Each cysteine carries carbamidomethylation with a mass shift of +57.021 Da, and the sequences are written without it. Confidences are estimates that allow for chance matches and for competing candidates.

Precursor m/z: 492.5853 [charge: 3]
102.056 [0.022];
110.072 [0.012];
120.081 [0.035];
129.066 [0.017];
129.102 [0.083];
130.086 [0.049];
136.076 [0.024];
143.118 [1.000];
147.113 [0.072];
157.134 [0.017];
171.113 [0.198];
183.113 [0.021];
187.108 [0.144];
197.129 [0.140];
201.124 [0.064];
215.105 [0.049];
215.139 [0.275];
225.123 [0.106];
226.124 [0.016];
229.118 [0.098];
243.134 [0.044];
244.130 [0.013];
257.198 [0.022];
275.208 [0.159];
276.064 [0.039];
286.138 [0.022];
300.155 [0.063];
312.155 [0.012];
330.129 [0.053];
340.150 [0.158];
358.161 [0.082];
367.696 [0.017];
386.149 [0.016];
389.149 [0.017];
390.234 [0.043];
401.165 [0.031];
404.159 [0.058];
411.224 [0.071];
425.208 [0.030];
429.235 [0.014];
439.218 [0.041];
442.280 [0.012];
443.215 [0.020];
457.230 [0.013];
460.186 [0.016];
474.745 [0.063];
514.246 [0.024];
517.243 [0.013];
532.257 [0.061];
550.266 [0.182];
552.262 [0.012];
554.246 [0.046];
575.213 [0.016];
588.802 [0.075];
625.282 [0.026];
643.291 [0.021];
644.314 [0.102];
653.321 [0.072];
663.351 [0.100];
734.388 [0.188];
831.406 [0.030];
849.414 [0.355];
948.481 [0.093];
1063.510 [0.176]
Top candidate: AVELDVDAICDKK
Estimated confidence: high
Modified residues: only the fixed ones
Elemental formula: C62H106N16O23S
Calculated monoisotopic mass: 1474.7337 Da
Precursor error: +0.2 ppm
Intensity explained: 88%
Protein: Carbamoyl phosphate synthase large chain (carB, O25577)
Neutral mass: 1474.734 Da
Assignments:
- Imm-E, 102.056
- y1-H2O, 129.102
- y1-NH3, 130.086
- a2, 143.118
- y1, 147.113
- b2, 171.113
- y3-NH3++, 187.108
- int(VE-CO), 201.124
- int(EL-CO), 215.139
- int(EL-H2O), 225.123
- int(VE), 229.118
- int(EL), 243.134
- int(DK), 244.130
- y2-H2O, 257.198
- y2, 275.208
- int(CD), 276.064
- int(VDA), 286.138
- b3, 300.155
- int(DVD), 330.129
- int(ELD-H2O), 340.150
- int(ELD), 358.161
- y6++, 367.696
- int(ICD), 389.149
- y3, 390.234
- int(DVDA), 401.165
- int(CDK), 404.159
- y7++, 425.208
- int(LDVD), 443.215
- int(VELD), 457.230
- int(DAIC), 460.186
- y8++, 474.745
- int(ICDK), 517.243
- y9++, 532.257
- y4, 550.266
- y10++, 588.802
- y11-H2O++, 644.314
- y11++, 653.321
- y5, 663.351
- y6, 734.388
- y7-H2O, 831.406
- y7, 849.414
- y8, 948.481
- y9, 1063.510

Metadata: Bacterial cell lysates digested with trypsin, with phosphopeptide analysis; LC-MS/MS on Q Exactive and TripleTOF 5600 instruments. Sample conditions: organism: Helicobacter pylori. Proteins were cut into peptides with trypsin.